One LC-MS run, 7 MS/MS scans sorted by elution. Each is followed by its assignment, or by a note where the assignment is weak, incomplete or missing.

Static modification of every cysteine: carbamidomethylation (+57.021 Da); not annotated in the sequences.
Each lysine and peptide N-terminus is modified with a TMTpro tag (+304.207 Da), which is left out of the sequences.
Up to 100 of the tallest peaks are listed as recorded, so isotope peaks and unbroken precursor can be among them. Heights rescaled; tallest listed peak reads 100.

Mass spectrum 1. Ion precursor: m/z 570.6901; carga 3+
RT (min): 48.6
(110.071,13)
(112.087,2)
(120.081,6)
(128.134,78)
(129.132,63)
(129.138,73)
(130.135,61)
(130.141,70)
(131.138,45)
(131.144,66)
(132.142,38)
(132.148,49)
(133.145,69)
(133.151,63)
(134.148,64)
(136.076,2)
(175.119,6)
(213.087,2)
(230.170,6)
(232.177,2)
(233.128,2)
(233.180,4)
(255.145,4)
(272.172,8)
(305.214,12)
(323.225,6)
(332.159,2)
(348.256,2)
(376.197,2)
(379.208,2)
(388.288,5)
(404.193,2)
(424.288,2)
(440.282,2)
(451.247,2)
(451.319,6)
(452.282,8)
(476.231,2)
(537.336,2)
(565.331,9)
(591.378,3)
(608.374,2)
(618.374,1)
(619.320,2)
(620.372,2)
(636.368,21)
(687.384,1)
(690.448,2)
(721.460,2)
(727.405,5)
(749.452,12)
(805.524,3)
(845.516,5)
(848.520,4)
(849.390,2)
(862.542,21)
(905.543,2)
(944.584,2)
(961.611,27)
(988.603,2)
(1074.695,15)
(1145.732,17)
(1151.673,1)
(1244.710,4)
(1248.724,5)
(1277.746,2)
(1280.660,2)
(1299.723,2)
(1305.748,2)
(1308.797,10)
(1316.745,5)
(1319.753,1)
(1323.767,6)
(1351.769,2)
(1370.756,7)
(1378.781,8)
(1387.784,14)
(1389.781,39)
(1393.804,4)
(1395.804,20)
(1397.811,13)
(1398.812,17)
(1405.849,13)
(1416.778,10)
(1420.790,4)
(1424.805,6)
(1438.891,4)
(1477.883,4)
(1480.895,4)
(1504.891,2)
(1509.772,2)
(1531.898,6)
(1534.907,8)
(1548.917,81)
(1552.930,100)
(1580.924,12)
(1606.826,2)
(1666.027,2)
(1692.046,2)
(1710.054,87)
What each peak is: 112.087 immonium R-NH3 | 128.134 tag reporter | 129.132 tag reporter | 129.138 tag reporter | 130.135 tag reporter | 130.141 tag reporter | 131.138 tag reporter | 131.144 tag reporter | 132.142 tag reporter | 132.148 tag reporter | 133.145 tag reporter | 133.151 tag reporter | 134.148 tag reporter | 136.076 immonium Y | 175.119 y1 | 255.145 y2-NH3 | 272.172 y2 | 305.214 whole tag | 537.336 a2 | 565.331 b2 | 591.378 internal-GTK | 608.374 a3 | 636.368 b3 | 690.448 internal-VGTK | 721.460 a4 | 749.452 b4 | 805.524 y4 | 845.516 y5-NH3 | 848.520 b5 | 862.542 y5 | 905.543 b6 | 944.584 y6-NH3 | 961.611 y6 | 1074.695 y7 | 1145.732 y8 | 1308.797 y9 | 1438.891 b8 | 1710.054 precursor
Candidates, best first:
1) PYAIVGTKPR, probability 0.90
Calculated monoisotopic mass: 1709.0485 Da | Measured neutral mass: 1709.048 Da

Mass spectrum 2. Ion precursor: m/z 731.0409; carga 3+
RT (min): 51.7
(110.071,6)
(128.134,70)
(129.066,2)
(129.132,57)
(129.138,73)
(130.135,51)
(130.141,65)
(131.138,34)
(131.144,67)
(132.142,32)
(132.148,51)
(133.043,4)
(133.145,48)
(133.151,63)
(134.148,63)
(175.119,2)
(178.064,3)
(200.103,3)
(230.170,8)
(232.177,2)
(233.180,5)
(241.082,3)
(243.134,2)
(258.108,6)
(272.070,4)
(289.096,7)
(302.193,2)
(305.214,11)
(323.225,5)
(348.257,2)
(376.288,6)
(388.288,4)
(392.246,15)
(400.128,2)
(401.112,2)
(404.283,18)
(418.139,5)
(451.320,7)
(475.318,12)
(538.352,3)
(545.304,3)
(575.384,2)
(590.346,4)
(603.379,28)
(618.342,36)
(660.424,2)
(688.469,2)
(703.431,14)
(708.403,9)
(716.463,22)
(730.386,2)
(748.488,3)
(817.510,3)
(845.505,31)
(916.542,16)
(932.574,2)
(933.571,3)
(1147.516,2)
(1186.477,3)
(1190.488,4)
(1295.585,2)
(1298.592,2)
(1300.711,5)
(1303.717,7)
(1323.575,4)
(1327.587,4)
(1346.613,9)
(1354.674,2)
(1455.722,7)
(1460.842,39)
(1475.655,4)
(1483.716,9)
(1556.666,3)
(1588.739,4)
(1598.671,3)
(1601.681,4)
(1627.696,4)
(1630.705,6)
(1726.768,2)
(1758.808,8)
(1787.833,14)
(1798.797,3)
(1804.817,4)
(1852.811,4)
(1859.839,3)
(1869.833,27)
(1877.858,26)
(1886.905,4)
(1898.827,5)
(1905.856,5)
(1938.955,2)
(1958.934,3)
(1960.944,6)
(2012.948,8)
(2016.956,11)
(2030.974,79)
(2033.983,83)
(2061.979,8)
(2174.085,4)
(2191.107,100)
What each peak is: no ion series assigned
Candidates, best first: no reliable match
Measured neutral mass: 2190.101 Da

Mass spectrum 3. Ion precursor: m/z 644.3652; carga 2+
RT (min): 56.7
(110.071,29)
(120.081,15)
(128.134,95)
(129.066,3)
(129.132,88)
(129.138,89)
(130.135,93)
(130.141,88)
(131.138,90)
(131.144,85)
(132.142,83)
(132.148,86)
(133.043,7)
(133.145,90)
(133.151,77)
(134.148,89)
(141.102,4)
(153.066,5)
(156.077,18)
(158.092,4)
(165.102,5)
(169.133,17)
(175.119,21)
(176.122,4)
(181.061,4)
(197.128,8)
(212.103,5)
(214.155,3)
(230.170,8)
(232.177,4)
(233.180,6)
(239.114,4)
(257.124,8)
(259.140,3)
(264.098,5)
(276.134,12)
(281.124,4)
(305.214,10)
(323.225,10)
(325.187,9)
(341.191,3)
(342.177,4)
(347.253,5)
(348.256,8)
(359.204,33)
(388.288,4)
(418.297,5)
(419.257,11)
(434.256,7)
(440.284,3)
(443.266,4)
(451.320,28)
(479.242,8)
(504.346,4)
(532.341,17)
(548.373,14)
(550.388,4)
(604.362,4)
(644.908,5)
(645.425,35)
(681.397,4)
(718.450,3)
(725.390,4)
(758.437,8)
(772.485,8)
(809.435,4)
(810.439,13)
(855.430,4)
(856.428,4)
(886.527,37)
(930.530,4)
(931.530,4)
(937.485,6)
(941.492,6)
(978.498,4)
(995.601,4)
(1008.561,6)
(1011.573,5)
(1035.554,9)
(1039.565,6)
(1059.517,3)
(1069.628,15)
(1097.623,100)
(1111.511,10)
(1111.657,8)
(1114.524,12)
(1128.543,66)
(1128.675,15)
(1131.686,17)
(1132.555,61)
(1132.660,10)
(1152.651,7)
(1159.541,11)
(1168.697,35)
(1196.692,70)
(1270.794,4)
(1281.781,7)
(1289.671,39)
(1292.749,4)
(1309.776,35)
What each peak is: no ion series assigned
Candidates, best first: no confident match
Measured neutral mass: 1286.716 Da

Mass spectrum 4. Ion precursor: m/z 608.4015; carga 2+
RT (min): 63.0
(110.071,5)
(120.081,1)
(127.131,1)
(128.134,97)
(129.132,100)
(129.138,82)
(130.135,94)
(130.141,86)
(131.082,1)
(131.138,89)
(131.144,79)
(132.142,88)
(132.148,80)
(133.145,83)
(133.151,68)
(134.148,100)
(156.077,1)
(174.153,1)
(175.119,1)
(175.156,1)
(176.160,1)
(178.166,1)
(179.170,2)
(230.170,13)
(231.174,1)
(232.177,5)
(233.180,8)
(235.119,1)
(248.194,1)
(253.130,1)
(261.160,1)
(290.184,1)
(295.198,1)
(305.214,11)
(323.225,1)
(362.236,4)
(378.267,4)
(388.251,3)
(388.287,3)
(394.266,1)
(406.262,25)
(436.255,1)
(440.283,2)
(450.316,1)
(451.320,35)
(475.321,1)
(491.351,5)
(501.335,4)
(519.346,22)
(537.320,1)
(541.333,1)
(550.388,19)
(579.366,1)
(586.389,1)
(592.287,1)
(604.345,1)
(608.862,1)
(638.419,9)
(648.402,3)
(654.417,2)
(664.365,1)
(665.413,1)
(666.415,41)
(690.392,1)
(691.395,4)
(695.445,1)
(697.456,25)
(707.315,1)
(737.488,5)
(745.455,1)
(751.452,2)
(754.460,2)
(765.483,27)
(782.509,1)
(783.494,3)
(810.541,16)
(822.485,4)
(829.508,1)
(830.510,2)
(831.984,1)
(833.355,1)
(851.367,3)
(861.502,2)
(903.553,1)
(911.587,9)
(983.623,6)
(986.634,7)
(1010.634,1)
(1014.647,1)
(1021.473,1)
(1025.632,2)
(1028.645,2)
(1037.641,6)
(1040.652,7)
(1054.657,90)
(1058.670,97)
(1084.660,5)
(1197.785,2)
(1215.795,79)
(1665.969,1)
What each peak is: no ion series assigned
Candidates, best first: unassigned
Measured neutral mass: 1214.788 Da

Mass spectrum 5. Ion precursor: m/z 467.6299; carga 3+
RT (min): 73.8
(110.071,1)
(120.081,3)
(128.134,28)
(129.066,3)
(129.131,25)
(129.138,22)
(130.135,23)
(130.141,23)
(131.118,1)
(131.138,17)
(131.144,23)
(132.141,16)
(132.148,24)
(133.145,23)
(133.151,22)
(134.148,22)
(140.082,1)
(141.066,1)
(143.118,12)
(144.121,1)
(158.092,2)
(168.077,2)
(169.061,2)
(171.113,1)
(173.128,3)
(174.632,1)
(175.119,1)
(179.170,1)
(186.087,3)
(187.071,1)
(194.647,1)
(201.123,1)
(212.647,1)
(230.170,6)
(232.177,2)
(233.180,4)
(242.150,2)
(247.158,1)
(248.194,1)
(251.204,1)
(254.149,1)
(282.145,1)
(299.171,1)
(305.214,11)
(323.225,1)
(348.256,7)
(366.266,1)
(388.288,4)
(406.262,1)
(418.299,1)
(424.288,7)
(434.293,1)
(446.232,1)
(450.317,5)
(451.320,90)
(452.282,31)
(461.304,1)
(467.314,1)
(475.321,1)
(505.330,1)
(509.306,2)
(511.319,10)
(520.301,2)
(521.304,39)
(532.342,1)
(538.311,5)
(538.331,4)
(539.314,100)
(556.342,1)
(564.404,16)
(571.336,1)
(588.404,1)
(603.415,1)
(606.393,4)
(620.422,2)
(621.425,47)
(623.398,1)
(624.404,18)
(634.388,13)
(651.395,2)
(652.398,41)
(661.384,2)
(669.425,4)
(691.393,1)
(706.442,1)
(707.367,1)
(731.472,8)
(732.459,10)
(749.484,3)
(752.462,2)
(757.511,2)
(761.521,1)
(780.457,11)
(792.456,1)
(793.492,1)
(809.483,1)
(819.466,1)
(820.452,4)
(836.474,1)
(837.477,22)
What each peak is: 120.081 immonium F | 128.134 tag reporter | 129.131 tag reporter | 129.138 tag reporter | 130.135 tag reporter | 130.141 tag reporter | 131.138 tag reporter | 131.144 tag reporter | 132.141 tag reporter | 132.148 tag reporter | 133.145 tag reporter | 133.151 tag reporter | 134.148 tag reporter | 143.118 internal-GL-CO | 144.121 internal-GL-CO+i | 158.092 internal-QG-CO | 171.113 internal-GL | 173.128 internal-SL-CO | 186.087 internal-QG | 201.123 internal-SL | 242.150 internal-LQ | 299.171 internal-LQG | 305.214 whole tag | 424.288 a1 | 434.293 y1-NH3 | 451.320 y1 | 452.282 b1 | 511.319 a2 | 521.304 b2-H2O | 539.314 b2 | 564.404 y2 | 603.415 y3-H2O | 621.425 y3 | 624.404 a3 | 634.388 b3-H2O | 652.398 b3 | 731.472 y4-H2O | 732.459 y4-NH3 | 749.484 y4 | 752.462 a4 | 780.457 b4 | 809.483 a5 | 819.466 b5-H2O | 820.452 b5-NH3 | 837.477 b5
Candidates, best first:
1) FSLQGLK, probability 0.90
Calculated monoisotopic mass: 1399.8684 Da | Protein: SH2 domain containing 5 (Sh2d5, A0A096MJD8) | Measured neutral mass: 1399.868 Da

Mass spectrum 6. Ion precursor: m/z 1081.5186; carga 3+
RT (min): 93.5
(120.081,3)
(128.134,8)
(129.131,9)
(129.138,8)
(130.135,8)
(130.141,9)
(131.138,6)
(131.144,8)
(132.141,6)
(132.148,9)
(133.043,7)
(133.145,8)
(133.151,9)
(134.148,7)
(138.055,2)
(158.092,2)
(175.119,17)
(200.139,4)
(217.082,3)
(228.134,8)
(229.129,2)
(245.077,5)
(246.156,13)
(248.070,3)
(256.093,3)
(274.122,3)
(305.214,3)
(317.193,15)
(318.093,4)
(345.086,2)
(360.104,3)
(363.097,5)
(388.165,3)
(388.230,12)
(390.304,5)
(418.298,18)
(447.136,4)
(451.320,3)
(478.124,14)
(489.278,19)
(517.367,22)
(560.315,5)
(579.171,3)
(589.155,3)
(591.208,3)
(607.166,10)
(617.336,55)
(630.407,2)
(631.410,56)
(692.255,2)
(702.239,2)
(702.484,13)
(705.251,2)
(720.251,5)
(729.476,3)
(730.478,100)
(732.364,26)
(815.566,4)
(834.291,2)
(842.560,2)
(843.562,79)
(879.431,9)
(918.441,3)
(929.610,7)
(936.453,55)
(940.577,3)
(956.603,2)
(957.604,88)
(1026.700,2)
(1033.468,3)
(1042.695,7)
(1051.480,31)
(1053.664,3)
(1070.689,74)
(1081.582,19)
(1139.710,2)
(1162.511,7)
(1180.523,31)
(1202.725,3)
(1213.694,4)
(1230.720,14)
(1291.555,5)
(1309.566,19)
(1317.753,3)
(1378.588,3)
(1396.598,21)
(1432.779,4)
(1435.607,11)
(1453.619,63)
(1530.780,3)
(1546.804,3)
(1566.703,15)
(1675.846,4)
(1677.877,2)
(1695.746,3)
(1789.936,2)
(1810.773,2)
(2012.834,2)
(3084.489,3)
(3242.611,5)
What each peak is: no ion series assigned
Candidates, best first: no reliable match
Measured neutral mass: 3241.534 Da

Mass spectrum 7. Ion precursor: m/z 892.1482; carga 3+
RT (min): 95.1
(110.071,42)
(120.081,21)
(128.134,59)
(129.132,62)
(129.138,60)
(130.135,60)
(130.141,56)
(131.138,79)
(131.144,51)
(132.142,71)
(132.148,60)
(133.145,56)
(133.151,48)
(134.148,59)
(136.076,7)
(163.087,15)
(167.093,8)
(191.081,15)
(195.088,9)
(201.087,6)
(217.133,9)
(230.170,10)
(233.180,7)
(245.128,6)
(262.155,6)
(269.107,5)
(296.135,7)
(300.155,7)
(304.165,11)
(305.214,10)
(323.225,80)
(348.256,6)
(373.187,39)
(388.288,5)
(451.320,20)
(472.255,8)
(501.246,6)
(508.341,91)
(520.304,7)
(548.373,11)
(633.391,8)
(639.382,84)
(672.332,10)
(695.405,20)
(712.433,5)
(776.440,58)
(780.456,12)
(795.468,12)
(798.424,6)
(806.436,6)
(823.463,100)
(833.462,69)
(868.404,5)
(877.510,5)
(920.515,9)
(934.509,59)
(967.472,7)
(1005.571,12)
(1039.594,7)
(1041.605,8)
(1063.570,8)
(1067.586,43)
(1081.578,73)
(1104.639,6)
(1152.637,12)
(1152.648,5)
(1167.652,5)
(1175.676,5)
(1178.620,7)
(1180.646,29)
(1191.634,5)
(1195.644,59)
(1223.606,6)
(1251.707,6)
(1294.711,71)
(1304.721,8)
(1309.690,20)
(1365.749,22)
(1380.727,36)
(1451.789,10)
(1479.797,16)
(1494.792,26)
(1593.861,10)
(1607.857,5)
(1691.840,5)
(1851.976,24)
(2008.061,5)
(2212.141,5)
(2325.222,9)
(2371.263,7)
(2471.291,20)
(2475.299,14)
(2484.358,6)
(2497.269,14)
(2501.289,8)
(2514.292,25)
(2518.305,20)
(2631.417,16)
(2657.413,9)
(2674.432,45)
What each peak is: no ion series assigned
Candidates, best first: unassigned
Measured neutral mass: 2673.423 Da

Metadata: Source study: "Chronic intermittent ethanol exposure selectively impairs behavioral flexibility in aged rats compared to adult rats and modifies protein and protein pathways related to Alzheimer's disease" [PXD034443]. Taxon: Rattus norvegicus. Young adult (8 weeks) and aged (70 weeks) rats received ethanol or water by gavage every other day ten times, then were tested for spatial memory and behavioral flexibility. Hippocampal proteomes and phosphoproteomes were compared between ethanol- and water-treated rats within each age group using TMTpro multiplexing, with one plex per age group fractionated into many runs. Sample details: material: hippocampus; time: aged (70 weeks old at start); tmt mix: ethanol gavage and water gavage rats; fraction: 22. Digested with trypsin. Acquisition instrument: Q Exactive HF.